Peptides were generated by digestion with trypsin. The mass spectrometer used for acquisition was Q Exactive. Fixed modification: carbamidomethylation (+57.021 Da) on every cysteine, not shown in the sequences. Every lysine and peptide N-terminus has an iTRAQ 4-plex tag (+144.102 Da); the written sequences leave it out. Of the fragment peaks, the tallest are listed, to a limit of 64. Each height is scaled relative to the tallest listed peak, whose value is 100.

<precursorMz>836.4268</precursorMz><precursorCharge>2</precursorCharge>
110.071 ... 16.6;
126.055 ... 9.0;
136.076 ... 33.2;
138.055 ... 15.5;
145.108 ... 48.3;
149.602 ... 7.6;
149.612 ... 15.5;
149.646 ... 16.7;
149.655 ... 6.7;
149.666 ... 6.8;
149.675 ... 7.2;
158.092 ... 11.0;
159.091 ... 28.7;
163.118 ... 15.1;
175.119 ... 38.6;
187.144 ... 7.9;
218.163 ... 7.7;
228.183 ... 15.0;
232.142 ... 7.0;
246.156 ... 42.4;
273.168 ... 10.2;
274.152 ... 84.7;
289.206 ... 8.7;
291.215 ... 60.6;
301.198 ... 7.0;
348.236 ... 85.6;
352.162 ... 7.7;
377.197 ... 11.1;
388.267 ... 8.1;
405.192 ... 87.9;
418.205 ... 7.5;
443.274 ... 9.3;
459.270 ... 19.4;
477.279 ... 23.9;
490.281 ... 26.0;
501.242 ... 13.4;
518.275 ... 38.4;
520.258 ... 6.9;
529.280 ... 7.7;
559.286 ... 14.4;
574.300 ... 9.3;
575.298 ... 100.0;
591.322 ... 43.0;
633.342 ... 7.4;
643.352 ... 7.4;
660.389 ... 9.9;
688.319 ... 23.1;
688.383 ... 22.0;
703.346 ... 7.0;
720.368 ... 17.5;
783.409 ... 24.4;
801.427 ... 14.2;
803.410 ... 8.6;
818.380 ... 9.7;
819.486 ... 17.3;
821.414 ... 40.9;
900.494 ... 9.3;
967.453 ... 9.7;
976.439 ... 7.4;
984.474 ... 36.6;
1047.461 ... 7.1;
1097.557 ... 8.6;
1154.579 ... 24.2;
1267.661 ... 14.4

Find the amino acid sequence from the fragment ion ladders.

Neutral precursor mass: 1670.839 Da, from m/z 836.4268 at charge 2+.

y-ion series, C-terminus onward, starting at 19.018 (water plus a proton):
y1 291.215: +272.197 = K(+144.10)
y2 348.236: +57.021 = G
y3 477.279: +129.043 = E
y4 591.322: +114.043 = N
y5 720.368: +129.046 = E
y6 821.414: +101.046 = T
y7 984.474: +163.060 = Y
y8 1097.557: +113.083 = L/I
y9 1154.579: +57.022 = G
y10 1267.661: +113.082 = L/I
What remains between the final y ion and the whole peptide (MH+)? 404.19 = a mass that would fit E + M, after taking off the terminal +144.10

Here is the b series, read from the N-terminus and starting from a proton (1.007):
b1 274.152: +273.145 = E with the terminal +144.10
b2 405.192: +131.040 = M
b3 518.275: +113.083 = L/I
b4 575.298: +57.023 = G
b5 688.383: +113.085 = L/I

The matched sequence, EMLGLYTENEGK, has a theoretical mass of 1670.843 Da. The ladders do not distinguish L from I.

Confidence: 99%
Fragment annotation: 136.076 [immonium Y], 145.108 [intact tag], 246.156 [a1], 274.152 [b1], 291.215 [y1], 348.236 [y2], 377.197 [a2], 405.192 [b2], 459.270 [y3-H2O], 477.279 [y3], 490.281 [a3], 518.275 [b3], 574.300 [y4-NH3], 575.298 [b4], 591.322 [y4], 660.389 [a5], 688.383 [b5], 720.368 [y5], 821.414 [y6], 967.453 [y7-NH3], 984.474 [y7], 1097.557 [y8], 1154.579 [y9], 1267.661 [y10]